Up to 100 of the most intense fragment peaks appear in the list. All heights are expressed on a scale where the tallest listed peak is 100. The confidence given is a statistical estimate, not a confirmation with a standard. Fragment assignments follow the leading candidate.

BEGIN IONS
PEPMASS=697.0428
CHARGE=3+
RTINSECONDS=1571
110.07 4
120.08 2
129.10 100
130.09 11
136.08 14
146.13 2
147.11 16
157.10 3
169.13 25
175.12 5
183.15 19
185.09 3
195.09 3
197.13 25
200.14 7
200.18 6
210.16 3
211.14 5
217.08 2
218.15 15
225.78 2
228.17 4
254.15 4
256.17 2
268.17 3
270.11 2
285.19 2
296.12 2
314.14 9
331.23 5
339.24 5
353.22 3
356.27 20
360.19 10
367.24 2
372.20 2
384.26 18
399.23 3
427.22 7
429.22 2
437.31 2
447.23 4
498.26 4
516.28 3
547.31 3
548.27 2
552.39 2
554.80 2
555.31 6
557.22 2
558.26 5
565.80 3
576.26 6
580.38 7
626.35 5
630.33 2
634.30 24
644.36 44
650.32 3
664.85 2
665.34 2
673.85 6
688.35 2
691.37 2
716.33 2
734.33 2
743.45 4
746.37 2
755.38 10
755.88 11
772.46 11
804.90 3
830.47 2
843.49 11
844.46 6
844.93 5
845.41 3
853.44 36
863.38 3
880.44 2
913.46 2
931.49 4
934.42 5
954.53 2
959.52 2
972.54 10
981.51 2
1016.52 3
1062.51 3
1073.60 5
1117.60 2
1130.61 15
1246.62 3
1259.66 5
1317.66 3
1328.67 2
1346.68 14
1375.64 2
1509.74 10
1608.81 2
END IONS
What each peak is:
| m/z | ion |
|---|---|
| 147.11 | y1+ |
| 218.15 | y2+ |
| 331.23 | y3+ |
| 547.31 | y5+ |
| 644.36 | y6+ |
| 772.46 | y7+ |
| 843.49 | y8+ |
| 972.54 | y9+ |
| 1073.60 | y10+ |
| 1130.61 | y11+ |
| 565.80 | y11++ |
| 1259.66 | y12+ |
| 630.33 | y12++ |
| 1346.68 | y13+ |
| 673.85 | y13++ |
| 1509.74 | y14+ |
| 755.38 | y14++ |
| 1608.81 | y15+ |
| 804.90 | y15++ |
| 853.44 | y16++ |
| 931.49 | y18++ |
| 228.17 | b2+ |
| 285.19 | b3+ |
| 384.26 | b4+ |
| 580.38 | b6+ |
| 743.45 | b7+ |
| 830.47 | b8+ |
| 959.52 | b9+ |
| 1117.60 | b11+ |
| 1246.62 | b12+ |
| 1317.66 | b13+ |
| 129.10 | y1-H2O+ |
| 130.09 | y1-NH3+ |
| 200.14 | y2-H2O+ |
| 626.35 | y6-H2O+ |
| 954.53 | y9-H2O+ |
| 1328.67 | y13-H2O+ |
| 664.85 | y13-H2O++ |
| 746.37 | y14-H2O++ |
| 844.93 | y16-NH3++ |
| 210.16 | b2-H2O+ |
| 211.14 | b2-NH3+ |
| 268.17 | b3-NH3+ |
| 367.24 | b4-NH3+ |
| 200.18 | a2+ |
| 356.27 | a4+ |
| 552.39 | a6+ |
| 691.37 | precursor-NH3+++ |
| 157.10 | internal VG |
| 169.13 | internal VP-CO |
| 185.09 | internal PS |
| 197.13 | internal VP |
| 217.08 | internal SE |
| 254.15 | internal GVP |
| 256.17 | internal VGV |
| 296.12 | internal PSE-H2O |
| 314.14 | internal PSE |
| 353.22 | internal VGVP |
| 360.19 | internal PVY |
| 427.22 | internal PSEI |
| 447.23 | internal PVYS |
| 498.26 | internal PSEIA |
| 576.26 | internal PVYSE |
| 136.08 | imm. Y |
| 665.34 | y13-H2O++ isotope |
| 755.88 | y14++ isotope |
Sequence: KVGVPVYSEGTEAKPSEIAK (very strong, 99%)
Mods: none
Calculated mass: 2088.1103 Da
Neutral mass: 2088.107 Da

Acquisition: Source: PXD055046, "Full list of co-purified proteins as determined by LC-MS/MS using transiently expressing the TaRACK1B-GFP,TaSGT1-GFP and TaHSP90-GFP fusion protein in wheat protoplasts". Organism(s): Triticum aestivum. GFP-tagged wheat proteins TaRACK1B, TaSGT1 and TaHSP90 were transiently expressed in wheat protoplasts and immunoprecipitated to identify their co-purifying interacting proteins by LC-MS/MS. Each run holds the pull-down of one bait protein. Sample details: material: protoplasts; genotype: transient expression of TaSGT1-GFP; treatment: bait TaSGT1-GFP; time: 16 h after transfection; extract: immunoprecipitation eluate. Proteolytic enzyme: trypsin. Spectra were acquired by HCD fragmentation.